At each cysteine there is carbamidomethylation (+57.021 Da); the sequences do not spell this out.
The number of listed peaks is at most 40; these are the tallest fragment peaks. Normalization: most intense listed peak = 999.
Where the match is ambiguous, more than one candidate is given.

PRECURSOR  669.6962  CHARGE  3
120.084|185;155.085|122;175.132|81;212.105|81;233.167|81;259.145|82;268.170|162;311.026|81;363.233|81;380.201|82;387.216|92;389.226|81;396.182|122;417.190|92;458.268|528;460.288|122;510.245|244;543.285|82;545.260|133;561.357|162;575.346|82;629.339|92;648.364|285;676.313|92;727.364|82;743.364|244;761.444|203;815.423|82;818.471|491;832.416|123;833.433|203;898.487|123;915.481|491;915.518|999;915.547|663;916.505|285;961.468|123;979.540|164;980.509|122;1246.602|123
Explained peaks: {"y4": 460.288, "y6": 648.364, "y7": 761.444, "y8": 818.471, "y9": 915.518, "y9²⁺": 458.268, "b8": 832.416, "y2-NH3": 259.145, "y9-NH3": 898.487, "b4-H2O": 396.182, "b5-NH3": 510.245, "b7-H2O": 727.364, "b9-H2O": 961.468}
Proposed sequence: QLGDLFASFLPGISTALTR (confidence 0.90)
Mods: none | Calculated mass: 2006.0837 Da | Backbone bonds with an ion: 6 of 18 | From protein: TELO2-interacting protein 1 homolog (TTI1, O43156) | Protein positions: 201-219 | Species: Homo sapiens | Stretches of unproven order: Q1-S8, F9-L10, S14-T15, A16-R19

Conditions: The sample comes from Homo sapiens. Experimental condition: strain: 201B7 induced pluripotent stem cell line (passage 32); material: cell lysate tryptic digest. Protease used: trypsin. Run on TripleTOF 5600.